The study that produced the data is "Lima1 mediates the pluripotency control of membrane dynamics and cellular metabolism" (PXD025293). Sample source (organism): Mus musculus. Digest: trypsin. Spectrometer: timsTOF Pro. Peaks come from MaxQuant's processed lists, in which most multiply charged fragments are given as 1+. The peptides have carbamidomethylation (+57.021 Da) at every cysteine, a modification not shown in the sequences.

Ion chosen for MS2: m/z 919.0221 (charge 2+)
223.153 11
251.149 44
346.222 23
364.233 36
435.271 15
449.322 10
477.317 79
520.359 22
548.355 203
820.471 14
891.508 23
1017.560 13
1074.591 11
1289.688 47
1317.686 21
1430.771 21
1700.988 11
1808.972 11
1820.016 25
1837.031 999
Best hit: HLLLAPSDVAGWGIFIK
Confidence: confident, 99%
Monoisotopic mass: 1836.0298 Da
Explained intensity: 96%
Bonds covered: 9 of 16
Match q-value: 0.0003
Order not shown by the fragments: H1-L2, P6-V9, W12-G13, F15-K17
Fragment annotation: 223.153 = a2; 251.149 = b2; 346.222 = b3-H2O; 364.233 = b3; 449.322 = a4; 477.317 = b4; 520.359 = a5; 548.355 = b5; 820.471 = y7; 891.508 = y8; 1017.560 = b10; 1074.591 = b11; 1289.688 = y12; 1317.686 = b13; 1430.771 = b14; 1837.031 = p